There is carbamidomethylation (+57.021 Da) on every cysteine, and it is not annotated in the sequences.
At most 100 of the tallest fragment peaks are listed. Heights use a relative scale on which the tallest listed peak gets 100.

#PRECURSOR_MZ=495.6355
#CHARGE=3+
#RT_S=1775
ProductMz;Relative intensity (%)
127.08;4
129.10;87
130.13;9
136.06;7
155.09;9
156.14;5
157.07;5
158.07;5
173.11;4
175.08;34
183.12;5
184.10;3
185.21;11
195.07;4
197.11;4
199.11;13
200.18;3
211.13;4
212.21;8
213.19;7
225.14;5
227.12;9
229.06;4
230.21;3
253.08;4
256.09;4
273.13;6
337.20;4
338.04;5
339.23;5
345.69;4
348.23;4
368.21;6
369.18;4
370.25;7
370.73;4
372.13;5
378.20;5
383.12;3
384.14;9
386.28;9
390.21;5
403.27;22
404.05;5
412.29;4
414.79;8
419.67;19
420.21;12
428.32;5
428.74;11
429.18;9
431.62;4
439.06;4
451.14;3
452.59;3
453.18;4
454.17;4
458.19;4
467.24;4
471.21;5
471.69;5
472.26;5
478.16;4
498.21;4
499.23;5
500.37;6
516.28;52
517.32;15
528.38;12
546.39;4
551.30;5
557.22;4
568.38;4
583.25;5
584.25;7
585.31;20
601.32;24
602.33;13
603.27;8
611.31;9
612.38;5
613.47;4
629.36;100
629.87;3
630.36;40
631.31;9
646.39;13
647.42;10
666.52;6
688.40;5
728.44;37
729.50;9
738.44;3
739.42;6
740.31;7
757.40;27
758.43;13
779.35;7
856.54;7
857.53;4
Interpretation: RINSGTKVILLDR
Probability: 0.99
Other contenders: none in contention
Share of listed intensity explained: 46%
Bond coverage: 8 of 12
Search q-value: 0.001
Measured neutral mass: 1483.885 Da
Residues the ladder does not order: R1-N3, T6-K7, L11-D12
Peak annotations:
175.08 y1
403.27 y3
516.28 y4
629.36 y5
728.44 y6
384.14 b3
471.21 b4
528.38 b5
757.40 b7
453.18 b4-H2O
129.10 a1
419.67 b8-H2O^2 or y7-H2O^2
428.74 b8^2 or y7^2
611.31 y5-H2O or b6-H2O
517.32 y4 M+1
729.50 y6 M+1
758.43 b7 M+1

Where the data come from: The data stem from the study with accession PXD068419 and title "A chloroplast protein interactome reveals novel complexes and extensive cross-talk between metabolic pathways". Species of origin: Chlamydomonas reinhardtii. Experimental condition: material: cells; genotype: expressing Venus-3xFLAG-tagged chloroplast protein; treatment: anti-FLAG affinity purification; medium: TP medium, air bubbling, 150 umol photons m-2 s-1 light; extract: FLAG pull-down eluate, in-gel tryptic digest. The digest was prepared with trypsin. Instrument for these spectra: Orbitrap Fusion Lumos. The fragment scans are low resolution (about ±0.5 m/z).